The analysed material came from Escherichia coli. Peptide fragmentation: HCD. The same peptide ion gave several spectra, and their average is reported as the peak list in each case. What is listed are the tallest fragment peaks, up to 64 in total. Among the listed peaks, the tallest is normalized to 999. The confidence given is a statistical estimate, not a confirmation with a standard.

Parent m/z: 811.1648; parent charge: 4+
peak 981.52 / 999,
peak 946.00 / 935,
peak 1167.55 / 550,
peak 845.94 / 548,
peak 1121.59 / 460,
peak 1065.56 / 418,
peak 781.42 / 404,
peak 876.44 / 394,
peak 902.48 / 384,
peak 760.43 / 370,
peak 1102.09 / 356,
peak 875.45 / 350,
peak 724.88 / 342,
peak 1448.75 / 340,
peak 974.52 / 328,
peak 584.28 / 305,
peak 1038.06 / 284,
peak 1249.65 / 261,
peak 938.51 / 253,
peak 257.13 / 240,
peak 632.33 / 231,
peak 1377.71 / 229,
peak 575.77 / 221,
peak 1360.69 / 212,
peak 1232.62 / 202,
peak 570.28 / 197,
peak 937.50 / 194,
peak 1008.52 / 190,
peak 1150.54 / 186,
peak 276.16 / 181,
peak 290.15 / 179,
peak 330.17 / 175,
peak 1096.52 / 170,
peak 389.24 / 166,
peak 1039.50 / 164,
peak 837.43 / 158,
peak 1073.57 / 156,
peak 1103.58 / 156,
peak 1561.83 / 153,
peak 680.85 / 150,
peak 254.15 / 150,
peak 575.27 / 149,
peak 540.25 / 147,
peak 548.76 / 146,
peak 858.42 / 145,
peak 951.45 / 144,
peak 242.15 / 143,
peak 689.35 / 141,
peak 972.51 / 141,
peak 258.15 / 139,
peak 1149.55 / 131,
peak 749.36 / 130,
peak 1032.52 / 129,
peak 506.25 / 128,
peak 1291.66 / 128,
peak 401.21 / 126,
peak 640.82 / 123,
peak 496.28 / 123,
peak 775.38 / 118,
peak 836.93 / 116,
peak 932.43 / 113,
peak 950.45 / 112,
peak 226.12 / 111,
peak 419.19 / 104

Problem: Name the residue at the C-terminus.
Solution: That is lysine (K).

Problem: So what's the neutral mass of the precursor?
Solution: Neutral mass = 4 × (m/z − 1.00728) = 3240.630 Da.

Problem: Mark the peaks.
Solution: int(GAL) 242.15 | int(QQ) 257.13 | y2-H2O 258.15 | y2 276.16 | b3 290.15 | int(SLE) 330.17 | y3 389.24 | int(ASLE) 401.21 | b4 419.19 | b10-NH3^2+ 540.25 | b10^2+ 548.76 | b11-H2O^2+ 575.27 | b11-NH3^2+ 575.77 | b11^2+ 584.28 | y5 632.33 | b12^2+ 640.82 | y11-NH3^2+ 680.85 | y11^2+ 689.35 | y12^2+ 724.88 | y6 760.43 | b7 775.38 | y13^2+ 781.42 | y14-H2O^2+ 836.93 | y14-NH3^2+ 837.43 | y14^2+ 845.94 | b8-H2O 858.42 | y7 875.45 | b8 876.44 | y15^2+ 902.48 | y16-NH3^2+ 937.50 | y16^2+ 946.00 | y17-H2O^2+ 972.51 | y8 974.52 | y17^2+ 981.52 | y27^3+ 1008.52 | b28^3+ 1032.52 | y18^2+ 1038.06 | y19^2+ 1073.57 | b10 1096.52 | y20^2+ 1102.09 | y9-H2O 1103.58 | y9 1121.59 | b11-H2O 1149.55 | b11-H2O iso1 1150.54 | b11 1167.55 | y10-NH3 1232.62 | y10 1249.65 | y11-NH3 1360.69 | y11 1377.71 | y12 1448.75 | y13 1561.83

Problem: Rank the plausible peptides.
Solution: FAAENKNTYGALASLELAQQFVDKNELEK (prob. 99%)

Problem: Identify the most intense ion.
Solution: m/z 981.52 is y17^2+: the last 17 residues (ASLELAQQFVDKNELEK), charge 2+.